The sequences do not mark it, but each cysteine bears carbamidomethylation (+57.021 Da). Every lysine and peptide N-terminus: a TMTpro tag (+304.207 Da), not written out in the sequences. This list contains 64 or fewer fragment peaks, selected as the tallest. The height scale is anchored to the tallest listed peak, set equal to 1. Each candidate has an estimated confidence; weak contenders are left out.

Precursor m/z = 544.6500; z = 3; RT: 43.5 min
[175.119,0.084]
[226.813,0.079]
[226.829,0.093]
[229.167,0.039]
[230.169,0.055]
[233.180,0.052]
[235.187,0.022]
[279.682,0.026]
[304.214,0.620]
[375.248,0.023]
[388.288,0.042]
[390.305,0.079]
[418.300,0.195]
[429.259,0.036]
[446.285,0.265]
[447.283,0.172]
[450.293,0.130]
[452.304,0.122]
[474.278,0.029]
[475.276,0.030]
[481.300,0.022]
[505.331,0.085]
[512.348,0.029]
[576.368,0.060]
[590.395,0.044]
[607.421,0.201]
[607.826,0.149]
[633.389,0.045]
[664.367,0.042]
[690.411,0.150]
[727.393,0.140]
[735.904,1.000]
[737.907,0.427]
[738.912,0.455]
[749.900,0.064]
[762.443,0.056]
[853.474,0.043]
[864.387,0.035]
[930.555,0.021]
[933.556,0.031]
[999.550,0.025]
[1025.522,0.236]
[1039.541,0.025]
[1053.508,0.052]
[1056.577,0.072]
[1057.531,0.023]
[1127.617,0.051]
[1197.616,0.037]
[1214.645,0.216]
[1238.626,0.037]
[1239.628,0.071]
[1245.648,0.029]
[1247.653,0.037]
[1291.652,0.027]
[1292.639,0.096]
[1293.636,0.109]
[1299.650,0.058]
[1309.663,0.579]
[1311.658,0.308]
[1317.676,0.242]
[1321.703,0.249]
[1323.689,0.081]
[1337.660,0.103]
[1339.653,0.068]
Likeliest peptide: ISAGGYGDKR, 0.99
Modified residues: only the fixed ones
Monoisotopic mass: 1630.9288 Da
Share of listed intensity explained: 30%
Measured neutral mass: 1630.928 Da
Residues whose order the peaks leave open: G7-D8
Peak identities:
[175.119,0.084] [y1]
[226.813,0.079] [?]
[226.829,0.093] [?]
[229.167,0.039] [?]
[230.169,0.055] [?]
[233.180,0.052] [?]
[235.187,0.022] [?]
[279.682,0.026] [?]
[304.214,0.620] [y2++]
[375.248,0.023] [?]
[388.288,0.042] [?]
[390.305,0.079] [a1]
[418.300,0.195] [b1]
[429.259,0.036] [?]
[446.285,0.265] [?]
[447.283,0.172] [?]
[450.293,0.130] [?]
[452.304,0.122] [?]
[474.278,0.029] [?]
[475.276,0.030] [?]
[481.300,0.022] [?]
[505.331,0.085] [b2]
[512.348,0.029] [?]
[576.368,0.060] [b3]
[590.395,0.044] [y2-NH3]
[607.421,0.201] [y2]
[607.826,0.149] [y9++]
[633.389,0.045] [b4]
[664.367,0.042] [?]
[690.411,0.150] [b5]
[727.393,0.140] [?]
[735.904,1.000] [?]
[737.907,0.427] [?]
[738.912,0.455] [?]
[749.900,0.064] [?]
[762.443,0.056] [y4-NH3]
[853.474,0.043] [b6]
[864.387,0.035] [?]
[930.555,0.021] [?]
[933.556,0.031] [?]
[999.550,0.025] [y6]
[1025.522,0.236] [b8]
[1039.541,0.025] [y7-NH3]
[1053.508,0.052] [?]
[1056.577,0.072] [y7]
[1057.531,0.023] [?]
[1127.617,0.051] [y8]
[1197.616,0.037] [y9-NH3]
[1214.645,0.216] [y9]
[1238.626,0.037] [?]
[1239.628,0.071] [?]
[1245.648,0.029] [?]
[1247.653,0.037] [?]
[1291.652,0.027] [?]
[1292.639,0.096] [?]
[1293.636,0.109] [?]
[1299.650,0.058] [?]
[1309.663,0.579] [?]
[1311.658,0.308] [?]
[1317.676,0.242] [?]
[1321.703,0.249] [?]
[1323.689,0.081] [?]
[1337.660,0.103] [?]
[1339.653,0.068] [?]

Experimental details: Protease for the digest: trypsin. Tandem mass spectra were obtained on Orbitrap Fusion Lumos.